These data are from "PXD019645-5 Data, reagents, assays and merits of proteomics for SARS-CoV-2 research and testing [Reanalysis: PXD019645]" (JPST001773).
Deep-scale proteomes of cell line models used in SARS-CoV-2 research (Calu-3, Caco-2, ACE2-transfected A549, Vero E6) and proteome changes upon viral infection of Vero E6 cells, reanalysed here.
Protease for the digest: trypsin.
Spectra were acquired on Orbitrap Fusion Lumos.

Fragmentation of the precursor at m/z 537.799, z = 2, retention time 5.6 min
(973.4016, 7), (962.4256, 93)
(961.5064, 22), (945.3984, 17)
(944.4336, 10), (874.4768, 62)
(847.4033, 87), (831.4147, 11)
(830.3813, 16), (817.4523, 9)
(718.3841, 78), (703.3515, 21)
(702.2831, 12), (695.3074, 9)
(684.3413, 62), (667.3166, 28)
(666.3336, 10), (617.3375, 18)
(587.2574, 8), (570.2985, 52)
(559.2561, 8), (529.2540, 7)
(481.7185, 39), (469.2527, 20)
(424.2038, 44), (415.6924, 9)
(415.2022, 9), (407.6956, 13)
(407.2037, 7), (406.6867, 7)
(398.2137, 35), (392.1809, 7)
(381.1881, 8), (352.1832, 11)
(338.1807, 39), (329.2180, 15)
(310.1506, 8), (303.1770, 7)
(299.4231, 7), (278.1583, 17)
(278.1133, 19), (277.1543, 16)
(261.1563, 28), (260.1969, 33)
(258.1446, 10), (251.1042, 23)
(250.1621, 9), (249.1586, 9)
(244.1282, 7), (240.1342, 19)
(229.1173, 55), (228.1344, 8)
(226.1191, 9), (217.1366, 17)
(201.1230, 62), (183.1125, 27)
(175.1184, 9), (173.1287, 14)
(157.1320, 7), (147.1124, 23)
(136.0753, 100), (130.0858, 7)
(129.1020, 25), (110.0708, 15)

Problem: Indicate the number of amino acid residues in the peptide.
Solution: Number of residues: 10.

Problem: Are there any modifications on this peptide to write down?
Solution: The answer is no.

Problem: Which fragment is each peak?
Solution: 173.1287: a2 | 175.1184: y1 | 183.1125: b2-H2O | 201.1230: b2 | 226.1191: int. SGV-H2O | 240.1342: b3-H2O | 244.1282: int. SGV | 258.1446: b3 | 303.1770: y2 | 617.3375: y5 | 718.3841: y6 | 817.4523: y7 | 874.4768: y8 | 961.5064: y9

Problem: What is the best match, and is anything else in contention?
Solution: LSGVTSNIQR
Match confidence: 99%

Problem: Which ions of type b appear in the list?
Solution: b2 and b3.